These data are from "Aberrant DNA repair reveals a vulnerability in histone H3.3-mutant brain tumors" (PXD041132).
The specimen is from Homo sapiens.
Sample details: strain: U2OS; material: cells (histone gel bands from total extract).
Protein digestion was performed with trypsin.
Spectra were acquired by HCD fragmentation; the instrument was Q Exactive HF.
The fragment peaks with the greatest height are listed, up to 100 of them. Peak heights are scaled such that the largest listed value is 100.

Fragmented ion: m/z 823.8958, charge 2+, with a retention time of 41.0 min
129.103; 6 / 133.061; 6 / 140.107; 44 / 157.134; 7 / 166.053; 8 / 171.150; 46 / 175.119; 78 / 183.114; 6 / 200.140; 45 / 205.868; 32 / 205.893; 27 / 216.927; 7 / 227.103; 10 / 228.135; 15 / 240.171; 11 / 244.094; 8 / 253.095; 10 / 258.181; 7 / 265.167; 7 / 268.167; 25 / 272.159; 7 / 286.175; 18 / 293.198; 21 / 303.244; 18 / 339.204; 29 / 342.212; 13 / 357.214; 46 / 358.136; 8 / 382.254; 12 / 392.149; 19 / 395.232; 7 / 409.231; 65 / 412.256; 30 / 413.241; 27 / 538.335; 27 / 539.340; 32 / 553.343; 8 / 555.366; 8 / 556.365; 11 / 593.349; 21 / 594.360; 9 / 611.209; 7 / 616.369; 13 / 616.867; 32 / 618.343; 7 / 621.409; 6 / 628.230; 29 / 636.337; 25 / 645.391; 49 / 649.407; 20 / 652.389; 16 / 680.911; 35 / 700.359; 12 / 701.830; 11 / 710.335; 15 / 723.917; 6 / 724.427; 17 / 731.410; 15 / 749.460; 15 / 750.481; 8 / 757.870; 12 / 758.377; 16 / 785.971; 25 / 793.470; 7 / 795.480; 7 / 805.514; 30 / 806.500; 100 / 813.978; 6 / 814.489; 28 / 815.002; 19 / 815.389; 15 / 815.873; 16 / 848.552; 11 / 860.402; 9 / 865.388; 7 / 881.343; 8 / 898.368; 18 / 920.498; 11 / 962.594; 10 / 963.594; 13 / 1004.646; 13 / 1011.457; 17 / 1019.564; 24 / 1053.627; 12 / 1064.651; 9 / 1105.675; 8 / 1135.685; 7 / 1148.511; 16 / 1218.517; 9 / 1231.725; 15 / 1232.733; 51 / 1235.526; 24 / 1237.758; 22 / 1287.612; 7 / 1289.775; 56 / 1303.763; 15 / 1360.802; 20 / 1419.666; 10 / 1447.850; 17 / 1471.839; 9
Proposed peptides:
1) NIK(prop)SHLGNVHDQDN	strong
Mods: propionylation on K3 | Molecular formula: C68H107N23O25 | Calculated mass: 1645.7808 Da | Explained intensity: 19% | Backbone bonds with an ion: 9 of 13 | From protein: PEST proteolytic signal-containing nuclear protein (PCNP, Q8WW12) | Protein's organism: Homo sapiens
Marked peaks:
mz,ion
133.061,y1
628.230,y5
898.368,y8
1011.457,y9
1148.511,y10
1235.526,y11
1419.666,y12
710.335,y12 2+
228.135,b2
412.256,b3
920.498,b8
1019.564,b9
700.359,b12 2+
757.870,b13 2+
358.136,y3-H2O
611.209,y5-NH3
881.343,y8-NH3
1218.517,y11-NH3
701.830,y12-NH3 2+
395.232,b3-NH3
618.343,b5-H2O
200.140,a2
815.389,prec-NH3 2+
758.377,b13 2+ 13C